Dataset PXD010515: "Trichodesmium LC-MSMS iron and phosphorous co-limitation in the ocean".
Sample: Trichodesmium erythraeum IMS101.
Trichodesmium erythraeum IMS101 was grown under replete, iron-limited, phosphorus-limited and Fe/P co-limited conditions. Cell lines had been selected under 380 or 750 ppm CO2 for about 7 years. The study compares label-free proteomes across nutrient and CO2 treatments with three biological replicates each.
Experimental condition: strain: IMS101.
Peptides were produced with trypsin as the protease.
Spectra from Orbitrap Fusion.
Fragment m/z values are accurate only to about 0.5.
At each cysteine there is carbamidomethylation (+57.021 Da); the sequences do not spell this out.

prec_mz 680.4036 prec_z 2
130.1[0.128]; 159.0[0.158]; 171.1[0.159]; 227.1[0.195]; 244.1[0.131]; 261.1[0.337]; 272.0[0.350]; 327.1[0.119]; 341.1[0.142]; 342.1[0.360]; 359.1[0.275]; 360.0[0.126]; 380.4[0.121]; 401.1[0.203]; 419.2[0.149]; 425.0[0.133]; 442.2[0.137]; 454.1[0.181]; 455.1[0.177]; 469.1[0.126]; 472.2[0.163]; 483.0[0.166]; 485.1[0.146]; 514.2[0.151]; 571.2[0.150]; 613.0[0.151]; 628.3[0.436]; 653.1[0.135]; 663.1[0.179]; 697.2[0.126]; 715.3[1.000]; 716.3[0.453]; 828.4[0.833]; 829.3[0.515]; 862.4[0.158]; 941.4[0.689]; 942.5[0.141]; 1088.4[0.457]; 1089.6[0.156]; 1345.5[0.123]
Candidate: SALFLISGVLPSR
Posterior probability: 0.99
Also possible: n/a
Modified residues: none
Explained intensity: 67%
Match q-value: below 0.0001
From protein: NADH/Ubiquinone/plastoquinone (Complex I) (Tery_1615, Q115D0)
Organism: Trichodesmium erythraeum
Neutral mass: 1358.793 Da
Order not shown by the fragments: S1-A2, P11-R13
Marked peaks: 159.0 -> b2; 244.1 -> a3; 272.0 -> b3; 341.1 -> y3-H2O; 359.1 -> y3; 401.1 -> b4-H2O; 419.2 -> b4; 472.2 -> y4; 514.2 -> b5-H2O; 571.2 -> y5; 628.3 -> y6; 697.2 -> y7-H2O; 715.3 -> y7; 716.3 -> y7+i; 828.4 -> y8; 829.3 -> y8+i; 941.4 -> y9; 942.5 -> y9+i; 1088.4 -> y10; 1089.6 -> y10+i